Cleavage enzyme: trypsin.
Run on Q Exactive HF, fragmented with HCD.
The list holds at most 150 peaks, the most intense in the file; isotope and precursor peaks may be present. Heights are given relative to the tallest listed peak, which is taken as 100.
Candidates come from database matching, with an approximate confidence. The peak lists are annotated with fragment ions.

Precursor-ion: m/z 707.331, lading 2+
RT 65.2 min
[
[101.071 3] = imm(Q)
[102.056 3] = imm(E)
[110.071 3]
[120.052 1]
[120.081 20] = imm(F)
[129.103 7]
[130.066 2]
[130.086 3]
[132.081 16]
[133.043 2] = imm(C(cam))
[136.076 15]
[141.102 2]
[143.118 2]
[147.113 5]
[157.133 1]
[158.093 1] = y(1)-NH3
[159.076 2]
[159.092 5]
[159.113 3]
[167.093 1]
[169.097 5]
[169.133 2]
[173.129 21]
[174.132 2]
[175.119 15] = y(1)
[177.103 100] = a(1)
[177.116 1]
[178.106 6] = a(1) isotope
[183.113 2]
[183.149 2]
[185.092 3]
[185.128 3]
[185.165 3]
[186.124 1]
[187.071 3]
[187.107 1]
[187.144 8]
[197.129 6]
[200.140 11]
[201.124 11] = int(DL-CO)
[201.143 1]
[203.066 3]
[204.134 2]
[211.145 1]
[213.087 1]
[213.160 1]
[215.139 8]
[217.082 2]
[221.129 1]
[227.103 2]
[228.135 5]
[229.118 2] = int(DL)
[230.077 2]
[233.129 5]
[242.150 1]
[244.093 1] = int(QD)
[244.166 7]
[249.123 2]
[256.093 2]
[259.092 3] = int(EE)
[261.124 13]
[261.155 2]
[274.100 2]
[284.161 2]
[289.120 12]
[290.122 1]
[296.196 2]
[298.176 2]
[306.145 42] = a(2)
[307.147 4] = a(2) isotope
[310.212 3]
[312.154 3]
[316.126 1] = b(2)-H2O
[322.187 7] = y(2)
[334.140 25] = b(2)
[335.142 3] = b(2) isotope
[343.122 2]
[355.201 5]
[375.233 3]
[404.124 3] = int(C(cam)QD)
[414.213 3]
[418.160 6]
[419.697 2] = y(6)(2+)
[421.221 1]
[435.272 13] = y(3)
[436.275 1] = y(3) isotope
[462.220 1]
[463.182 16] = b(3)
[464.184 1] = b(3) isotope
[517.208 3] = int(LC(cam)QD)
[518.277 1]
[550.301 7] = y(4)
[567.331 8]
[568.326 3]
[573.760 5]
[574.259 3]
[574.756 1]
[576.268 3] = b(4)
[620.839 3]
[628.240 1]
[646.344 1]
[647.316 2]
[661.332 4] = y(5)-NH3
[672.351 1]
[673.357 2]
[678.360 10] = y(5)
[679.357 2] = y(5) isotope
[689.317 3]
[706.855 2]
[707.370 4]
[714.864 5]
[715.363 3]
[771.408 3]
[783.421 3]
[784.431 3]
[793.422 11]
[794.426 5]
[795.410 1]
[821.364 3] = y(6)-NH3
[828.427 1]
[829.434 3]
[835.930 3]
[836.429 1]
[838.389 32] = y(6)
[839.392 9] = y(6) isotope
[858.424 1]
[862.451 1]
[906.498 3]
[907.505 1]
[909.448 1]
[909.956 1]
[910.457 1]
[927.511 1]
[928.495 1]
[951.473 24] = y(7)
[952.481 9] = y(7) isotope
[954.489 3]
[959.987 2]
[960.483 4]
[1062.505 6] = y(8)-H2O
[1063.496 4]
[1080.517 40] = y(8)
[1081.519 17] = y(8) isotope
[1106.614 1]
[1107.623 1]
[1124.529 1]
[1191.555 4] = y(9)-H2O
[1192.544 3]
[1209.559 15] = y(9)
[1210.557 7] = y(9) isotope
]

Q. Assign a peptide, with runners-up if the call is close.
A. (cam)-FEELC(cam)QDLFR (prob. 0.85); another sequence or form (prob. 0.15)

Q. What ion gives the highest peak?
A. The peak at m/z 177.103 comes from a(1), that is, the first residue (F), charge 1+, minus CO.

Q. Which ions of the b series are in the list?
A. b2, b3 and b4.